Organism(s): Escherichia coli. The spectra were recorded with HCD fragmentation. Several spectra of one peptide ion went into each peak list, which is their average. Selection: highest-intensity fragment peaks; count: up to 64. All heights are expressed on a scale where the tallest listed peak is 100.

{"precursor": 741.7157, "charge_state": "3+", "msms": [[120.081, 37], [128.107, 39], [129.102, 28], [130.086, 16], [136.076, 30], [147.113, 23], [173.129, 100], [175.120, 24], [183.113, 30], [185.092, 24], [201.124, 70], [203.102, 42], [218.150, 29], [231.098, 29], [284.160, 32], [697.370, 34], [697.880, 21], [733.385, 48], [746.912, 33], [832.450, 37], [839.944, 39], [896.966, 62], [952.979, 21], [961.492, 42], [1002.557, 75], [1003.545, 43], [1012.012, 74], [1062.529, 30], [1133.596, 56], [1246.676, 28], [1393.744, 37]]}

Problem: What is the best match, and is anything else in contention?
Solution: VTTENGEVFLMGLVTEREAK (99%)

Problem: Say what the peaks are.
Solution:
a2+: 173.129
y9+: 1002.557
y18++: 1012.012
b2+: 201.124
y16++: 896.966
y10+: 1133.596
y6+: 733.385
y9+ iso1: 1003.545
int TT: 203.102
y17++: 961.492
y15++: 839.944
y7+: 832.450
Imm-F: 120.081
y12+: 1393.744
y12++: 697.370
y13++: 746.912
b3-H2O+: 284.160
y19++: 1062.529
b2-H2O+: 183.113
y2+: 218.150
int TE: 231.098
y11+: 1246.676
y1-H2O+: 129.102
int TT-H2O: 185.092
y1+: 147.113
y12++ iso1: 697.880
y17-NH3++: 952.979
y1-NH3+: 130.086

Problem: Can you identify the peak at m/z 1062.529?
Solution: At m/z 1062.529: y19++, corresponding to the last 19 residues (TTENGEVFLMGLVTEREAK), charge 2+.

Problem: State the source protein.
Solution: Outer membrane lipoprotein DolP (dolP, P64596), residues 149 to 168.

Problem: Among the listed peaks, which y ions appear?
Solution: y1, y2, y6, y7, y9, y10, y11, y12, y13, y15, y16, y17, y18 and y19.

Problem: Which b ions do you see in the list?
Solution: b2.